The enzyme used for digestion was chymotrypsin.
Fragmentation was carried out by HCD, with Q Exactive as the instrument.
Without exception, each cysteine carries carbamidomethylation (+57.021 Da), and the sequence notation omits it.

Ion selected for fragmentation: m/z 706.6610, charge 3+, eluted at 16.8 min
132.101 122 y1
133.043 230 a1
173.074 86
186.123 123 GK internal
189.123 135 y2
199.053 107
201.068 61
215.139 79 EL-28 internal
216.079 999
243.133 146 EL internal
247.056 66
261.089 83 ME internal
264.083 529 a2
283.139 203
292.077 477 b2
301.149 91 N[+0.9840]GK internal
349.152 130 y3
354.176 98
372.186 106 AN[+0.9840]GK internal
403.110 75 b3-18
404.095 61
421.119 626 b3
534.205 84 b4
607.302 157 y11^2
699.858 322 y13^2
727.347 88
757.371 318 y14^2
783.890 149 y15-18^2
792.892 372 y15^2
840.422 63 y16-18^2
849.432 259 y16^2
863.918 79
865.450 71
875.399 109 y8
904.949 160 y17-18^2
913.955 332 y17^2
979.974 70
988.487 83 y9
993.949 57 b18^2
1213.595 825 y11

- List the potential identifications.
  {"CMELAN[+0.9840]GKPQIRSGPECGL": "99%"}

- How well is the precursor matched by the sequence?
  The mass error is -4.3 ppm, as the calculated m/z is 706.6641.

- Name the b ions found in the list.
  b2, b3, b4 and b18.